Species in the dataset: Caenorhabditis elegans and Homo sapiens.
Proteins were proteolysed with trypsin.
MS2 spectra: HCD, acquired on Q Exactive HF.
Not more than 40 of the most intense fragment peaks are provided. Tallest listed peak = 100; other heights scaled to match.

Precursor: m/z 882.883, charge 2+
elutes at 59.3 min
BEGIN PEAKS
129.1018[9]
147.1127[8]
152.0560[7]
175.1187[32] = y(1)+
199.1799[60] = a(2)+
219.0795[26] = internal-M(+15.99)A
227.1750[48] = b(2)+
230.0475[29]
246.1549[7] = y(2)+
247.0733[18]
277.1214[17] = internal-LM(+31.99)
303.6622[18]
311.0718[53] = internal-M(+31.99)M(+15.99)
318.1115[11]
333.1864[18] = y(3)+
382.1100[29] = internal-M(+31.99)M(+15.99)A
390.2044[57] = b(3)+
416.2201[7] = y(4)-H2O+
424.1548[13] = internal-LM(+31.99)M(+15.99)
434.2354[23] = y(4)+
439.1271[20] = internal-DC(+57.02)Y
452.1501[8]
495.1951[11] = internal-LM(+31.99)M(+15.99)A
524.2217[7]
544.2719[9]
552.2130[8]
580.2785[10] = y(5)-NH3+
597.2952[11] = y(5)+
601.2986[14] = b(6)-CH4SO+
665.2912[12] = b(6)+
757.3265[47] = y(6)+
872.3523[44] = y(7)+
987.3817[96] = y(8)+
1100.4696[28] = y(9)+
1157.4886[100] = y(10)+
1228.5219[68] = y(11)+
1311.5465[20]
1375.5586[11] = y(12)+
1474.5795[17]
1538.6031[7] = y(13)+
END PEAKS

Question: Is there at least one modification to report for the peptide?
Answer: Yes. To be listed: dioxidation on M3, oxidation on M4 and carbamidomethylation on C10.

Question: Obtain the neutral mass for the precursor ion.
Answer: Applying (m/z − 1.00728) × 2 yields 1763.751 Da.

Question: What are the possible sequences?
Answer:
1) LLM(+31.99)M(+15.99)AGIDDC(+57.02)YTSAR (confidence 0.90)

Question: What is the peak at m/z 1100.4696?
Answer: At m/z 1100.4696: y(9)+, corresponding to the last 9 residues (IDDCYTSAR), charge 1+.